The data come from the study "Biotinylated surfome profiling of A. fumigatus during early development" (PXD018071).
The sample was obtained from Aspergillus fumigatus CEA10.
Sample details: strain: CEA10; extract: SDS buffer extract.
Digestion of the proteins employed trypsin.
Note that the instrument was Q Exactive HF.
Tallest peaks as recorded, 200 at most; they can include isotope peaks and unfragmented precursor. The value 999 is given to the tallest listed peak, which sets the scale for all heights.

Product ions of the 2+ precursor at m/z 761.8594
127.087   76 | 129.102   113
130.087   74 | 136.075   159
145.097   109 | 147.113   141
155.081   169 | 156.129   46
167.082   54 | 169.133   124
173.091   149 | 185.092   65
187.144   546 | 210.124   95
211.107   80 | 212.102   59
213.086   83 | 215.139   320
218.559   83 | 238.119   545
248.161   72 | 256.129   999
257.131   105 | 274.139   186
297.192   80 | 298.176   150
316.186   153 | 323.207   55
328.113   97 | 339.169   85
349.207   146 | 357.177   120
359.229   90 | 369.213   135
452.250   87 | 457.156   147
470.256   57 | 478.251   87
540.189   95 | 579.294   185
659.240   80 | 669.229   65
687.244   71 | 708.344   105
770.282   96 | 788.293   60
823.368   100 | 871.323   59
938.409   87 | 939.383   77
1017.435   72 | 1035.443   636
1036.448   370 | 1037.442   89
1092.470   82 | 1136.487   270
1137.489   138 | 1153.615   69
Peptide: ATTITPDDETETTK
How sure: 99%
Other possibilities: none close
Chemical formula: C62H103N15O29; Cleavages seen: 12 of 13; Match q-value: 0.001; Protein match: Uncharacterized protein (KXV57_008753, A0A229WH24); Protein positions: 69-82; Organism: Aspergillus fumigatus; Peptide ends: one end was not made by the enzyme
Labelled peaks: 147.113 y(1), 248.161 y(2), 349.207 y(3), 478.251 y(4), 579.294 y(5), 708.344 y(6), 823.368 y(7), 938.409 y(8), 1035.443 y(9), 1136.487 y(10), 173.091 b(2), 274.139 b(3), 129.102 y(1)-H2O, 130.087 y(1)-NH3, 1017.435 y(9)-H2O, 155.081 b(2)-H2O, 256.129 b(3)-H2O, 369.213 b(4)-H2O, 470.256 b(5)-H2O, 145.097 a(2), 185.092 int. PD-CO, 187.144 int. TI-CO, 213.086 int. PD, 215.139 int. TI, 298.176 int. TTI-H2O, 316.186 int. TTI, 328.113 int. PDD, 457.156 int. PDDE, 687.244 int. PDDETE, 257.131 b(3)-H2O M+1, 1036.448 y(9) M+1, 1137.489 y(10) M+1